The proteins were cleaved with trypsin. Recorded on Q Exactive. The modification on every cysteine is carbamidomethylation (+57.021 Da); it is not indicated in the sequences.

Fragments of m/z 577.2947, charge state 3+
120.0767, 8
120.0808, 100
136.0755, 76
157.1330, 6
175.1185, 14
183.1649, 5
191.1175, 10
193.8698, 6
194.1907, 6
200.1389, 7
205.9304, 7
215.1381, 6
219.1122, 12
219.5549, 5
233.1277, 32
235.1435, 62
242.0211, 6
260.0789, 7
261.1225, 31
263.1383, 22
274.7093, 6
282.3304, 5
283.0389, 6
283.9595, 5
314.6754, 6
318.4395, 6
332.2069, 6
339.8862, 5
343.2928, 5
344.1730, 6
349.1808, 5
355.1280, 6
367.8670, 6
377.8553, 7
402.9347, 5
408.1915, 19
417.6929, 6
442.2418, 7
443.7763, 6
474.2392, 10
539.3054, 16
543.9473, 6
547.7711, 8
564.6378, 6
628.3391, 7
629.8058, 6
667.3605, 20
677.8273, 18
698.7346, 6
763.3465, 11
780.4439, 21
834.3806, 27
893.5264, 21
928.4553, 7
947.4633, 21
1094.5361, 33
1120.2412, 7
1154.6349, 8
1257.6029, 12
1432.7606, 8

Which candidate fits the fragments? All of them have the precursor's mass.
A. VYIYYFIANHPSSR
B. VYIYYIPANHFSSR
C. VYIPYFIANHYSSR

Option C, VYIPYFIANHYSSR.

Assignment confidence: very strong, 99%
Interpreted peaks:
120.08 Imm-F
136.08 Imm-Y
175.12 y1+
233.13 int PY-CO
235.14 a2+
261.12 int PY
263.14 b2+
349.18 y3+
408.19 int PYF
417.69 y7++
474.24 y8++
547.77 y9++
677.83 y11++
763.35 y6+
834.38 y7+
947.46 y8+
1094.54 y9+
1257.60 y10+